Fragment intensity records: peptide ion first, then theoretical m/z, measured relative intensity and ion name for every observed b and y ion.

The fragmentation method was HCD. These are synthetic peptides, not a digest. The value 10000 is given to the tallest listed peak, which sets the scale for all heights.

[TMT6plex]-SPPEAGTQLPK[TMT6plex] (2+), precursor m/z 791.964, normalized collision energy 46
317.202:3799 b1
376.276:2500 y1
414.255:200 b2
473.328:10000 y2
586.413:900 y3
640.350:1300 b4
711.387:400 b5
714.471:300 y4
768.409:600 b6
815.519:200 y5
869.457:400 b7
872.540:200 y6
943.577:300 y7
997.515:400 b8
1072.620:100 y8
1169.673:100 y9

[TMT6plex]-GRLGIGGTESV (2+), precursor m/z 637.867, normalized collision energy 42
118.086:4353 y1
205.118:7998 y2
287.192:823 b1
334.161:235 y3
363.745:353 b5^2
392.256:1059 b6^2
420.766:1647 b7^2
443.293:1647 b2
471.290:3411 b8^2
535.811:10000 b9^2
579.327:4707 b10^2
613.398:941 b4
662.336:235 y7
726.482:471 b5
783.504:706 b6
840.525:1059 b7
941.573:706 b8
1070.616:1059 b9
1157.648:235 b10

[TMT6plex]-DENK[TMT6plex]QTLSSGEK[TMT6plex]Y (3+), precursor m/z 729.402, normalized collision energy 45
345.197:10000 b1
363.205:200 y4^2
473.274:1600 b4^2
474.240:4199 b2
537.303:2800 b5^2
539.339:3301 y2
587.827:1801 b6^2
588.283:3301 b3
644.369:700 b7^2
668.382:500 y3
687.885:400 b8^2
725.403:1600 y4
759.912:300 b10^2
812.435:1700 y5
824.433:200 b11^2
899.467:2500 y6
1012.551:900 y7
1073.599:400 b5
1113.599:900 y8
1174.647:400 b6